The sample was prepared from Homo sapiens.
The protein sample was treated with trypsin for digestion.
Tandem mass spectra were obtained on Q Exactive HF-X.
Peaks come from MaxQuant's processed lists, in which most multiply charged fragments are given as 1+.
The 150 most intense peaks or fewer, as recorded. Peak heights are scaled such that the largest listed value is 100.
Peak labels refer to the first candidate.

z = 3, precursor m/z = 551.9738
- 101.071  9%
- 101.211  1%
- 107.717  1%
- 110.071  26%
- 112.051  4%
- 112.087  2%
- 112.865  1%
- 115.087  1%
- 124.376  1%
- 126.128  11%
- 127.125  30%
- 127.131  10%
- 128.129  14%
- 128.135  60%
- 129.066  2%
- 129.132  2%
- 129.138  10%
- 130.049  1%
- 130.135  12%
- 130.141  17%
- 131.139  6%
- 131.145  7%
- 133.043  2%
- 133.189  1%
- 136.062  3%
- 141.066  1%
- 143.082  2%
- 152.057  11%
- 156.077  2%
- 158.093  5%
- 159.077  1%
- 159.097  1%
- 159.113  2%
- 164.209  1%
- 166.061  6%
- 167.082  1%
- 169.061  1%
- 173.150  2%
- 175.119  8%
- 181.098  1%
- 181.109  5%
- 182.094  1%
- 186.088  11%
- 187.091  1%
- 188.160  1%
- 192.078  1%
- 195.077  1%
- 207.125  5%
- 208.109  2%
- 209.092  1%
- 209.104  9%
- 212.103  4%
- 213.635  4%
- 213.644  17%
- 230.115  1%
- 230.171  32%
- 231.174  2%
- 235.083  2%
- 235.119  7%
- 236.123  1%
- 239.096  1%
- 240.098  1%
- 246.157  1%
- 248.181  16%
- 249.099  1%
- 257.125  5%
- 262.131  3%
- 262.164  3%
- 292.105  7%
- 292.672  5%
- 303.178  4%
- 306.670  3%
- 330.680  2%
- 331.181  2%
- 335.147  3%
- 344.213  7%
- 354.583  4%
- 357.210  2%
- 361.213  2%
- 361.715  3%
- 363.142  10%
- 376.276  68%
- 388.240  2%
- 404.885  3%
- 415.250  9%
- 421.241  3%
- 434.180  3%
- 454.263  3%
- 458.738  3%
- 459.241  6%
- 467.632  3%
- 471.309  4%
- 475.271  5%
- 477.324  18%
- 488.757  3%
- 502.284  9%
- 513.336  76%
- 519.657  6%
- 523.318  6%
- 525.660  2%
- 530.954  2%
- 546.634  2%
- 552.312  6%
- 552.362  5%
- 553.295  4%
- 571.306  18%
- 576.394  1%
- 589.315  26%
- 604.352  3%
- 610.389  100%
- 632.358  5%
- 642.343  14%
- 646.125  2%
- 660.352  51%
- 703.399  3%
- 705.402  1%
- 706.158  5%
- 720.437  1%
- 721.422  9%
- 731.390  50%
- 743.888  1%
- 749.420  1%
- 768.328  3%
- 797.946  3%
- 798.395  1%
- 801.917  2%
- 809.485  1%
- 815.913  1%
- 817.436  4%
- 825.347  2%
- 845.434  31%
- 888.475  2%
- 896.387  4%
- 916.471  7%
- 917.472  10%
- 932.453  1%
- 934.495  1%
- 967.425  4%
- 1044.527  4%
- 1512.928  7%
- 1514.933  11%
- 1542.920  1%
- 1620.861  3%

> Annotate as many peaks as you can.
376.276 [y1 +K[+229.1629]], 513.336 [y2 +H], 610.389 [y3 +P], 809.485 [y5 +AQ], 344.213 [b1 +[+229.1629]-N], 415.250 [b2 +A], 502.284 [b3 +S], 589.315 [b4 +S], 660.352 [b5 +A], 731.390 [b6 +A], 845.434 [b7 +N], 916.471 [b8 +A], 1044.527 [b9 +Q], 720.437 [y4-H2O], 721.422 [y4-NH3], 361.213 [y4-NH3^2], 571.306 [b4-H2O], 642.343 [b5-H2O], 632.358 [a5], 703.399 [a6], 817.436 [a7], 888.475 [a8], 115.087 [int AA-CO], 141.066 [int AS-H2O], 143.082 [int AA], 158.093 [int AN-CO], 159.077 [int AS], 186.088 [int AN], 207.125 [int PH-CO], 212.103 [int SAA-H2O], 230.115 [int SAA], 235.119 [int PH], 257.125 [int AAN], 101.071 [imm(Q)], 110.071 [imm(H)], 230.171 [cleaved tag], 126.128 [tag reporter], 127.125 [tag reporter], 127.131 [tag reporter], 128.129 [tag reporter], 128.135 [tag reporter], 129.132 [tag reporter], 129.138 [tag reporter], 130.135 [tag reporter], 130.141 [tag reporter], 131.139 [tag reporter], 131.145 [tag reporter], 159.097 [int AN-CO iso1], 187.091 [int AN iso1], 231.174 [cleaved tag iso1], 236.123 [int PH iso1]

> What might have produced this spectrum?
{"[+229.1629]-NASSAANAQPHK[+229.1629]": "99%"}

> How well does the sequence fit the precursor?
Taking 551.9739 as the calculated m/z, the error equals -0.3 ppm.

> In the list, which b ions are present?
b1, b2, b3, b4, b5, b6, b7, b8 and b9.

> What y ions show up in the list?
y1, y2, y3 and y5.